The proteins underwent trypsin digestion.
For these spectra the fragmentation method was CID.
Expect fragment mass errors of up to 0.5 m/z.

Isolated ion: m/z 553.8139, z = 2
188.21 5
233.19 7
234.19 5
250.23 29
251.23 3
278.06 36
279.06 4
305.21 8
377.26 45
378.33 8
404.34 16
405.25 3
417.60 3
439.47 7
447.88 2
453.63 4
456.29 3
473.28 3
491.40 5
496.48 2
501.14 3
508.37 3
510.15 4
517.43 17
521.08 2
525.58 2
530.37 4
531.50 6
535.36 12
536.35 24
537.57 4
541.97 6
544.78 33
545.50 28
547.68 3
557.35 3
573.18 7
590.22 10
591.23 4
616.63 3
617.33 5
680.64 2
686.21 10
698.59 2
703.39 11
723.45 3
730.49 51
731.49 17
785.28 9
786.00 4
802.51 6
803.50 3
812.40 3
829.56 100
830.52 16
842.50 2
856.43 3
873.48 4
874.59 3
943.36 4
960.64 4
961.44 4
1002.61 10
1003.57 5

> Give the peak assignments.
234.19,y2
305.21,y3
404.34,y4
517.43,y5
730.49,y7
829.56,y8
278.06,b2
377.26,b3
491.40,b4
590.22,b5
703.39,b6
802.51,b7
873.48,b8
960.64,b9
473.28,b4-H2O
856.43,b8-NH3
250.23,a2 or y5-H2O++
544.78,precursor-H2O++
378.33,b3 iso1
405.25,y4 iso1
591.23,b5 iso1
731.49,y7 iso1
803.50,b7 iso1
830.52,y8 iso1

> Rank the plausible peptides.
* NYVNVIVASK: firm

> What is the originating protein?
Probable phosphoketolase (SAMN02745229_01966, A0A1M5Z387, Butyrivibrio fibrisolvens), residues 583 to 592.

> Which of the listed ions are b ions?
b2, b3, b4, b5, b6, b7, b8 and b9.

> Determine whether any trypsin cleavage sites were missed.
No missed cleavages.

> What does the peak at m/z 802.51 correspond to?
Ion: b7. m/z: 802.51. Corresponds to the first 7 residues (NYVNVIV), charge 1+.